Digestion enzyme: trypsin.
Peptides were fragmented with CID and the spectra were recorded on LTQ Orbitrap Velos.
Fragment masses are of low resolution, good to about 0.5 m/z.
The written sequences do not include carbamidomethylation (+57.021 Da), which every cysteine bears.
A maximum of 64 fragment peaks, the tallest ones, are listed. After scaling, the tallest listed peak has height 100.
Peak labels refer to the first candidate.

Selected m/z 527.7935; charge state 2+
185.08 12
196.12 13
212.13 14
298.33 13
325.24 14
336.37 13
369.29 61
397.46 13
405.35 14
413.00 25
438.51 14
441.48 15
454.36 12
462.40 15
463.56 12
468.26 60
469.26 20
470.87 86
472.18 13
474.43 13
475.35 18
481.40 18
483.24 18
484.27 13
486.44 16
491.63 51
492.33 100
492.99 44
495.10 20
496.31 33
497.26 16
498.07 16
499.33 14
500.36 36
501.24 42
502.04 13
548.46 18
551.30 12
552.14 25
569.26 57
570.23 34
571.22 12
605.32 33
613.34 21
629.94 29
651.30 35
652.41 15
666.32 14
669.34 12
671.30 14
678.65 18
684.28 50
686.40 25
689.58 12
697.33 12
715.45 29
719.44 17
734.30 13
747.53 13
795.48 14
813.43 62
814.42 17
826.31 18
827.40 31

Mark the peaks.
y1 at 185.08 | y2 at 298.33 | y3 at 369.29 | y4 at 468.26 | y5 at 569.26 | y6 at 684.28 | y7 at 813.43 | b6 at 686.40 | b6-NH3 at 669.34 | y4 M+1 at 469.26 | y7 M+1 at 814.42

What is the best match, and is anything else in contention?
QLEDTVALR[+10.0083]
Probability correct: 0.99
Also possible: none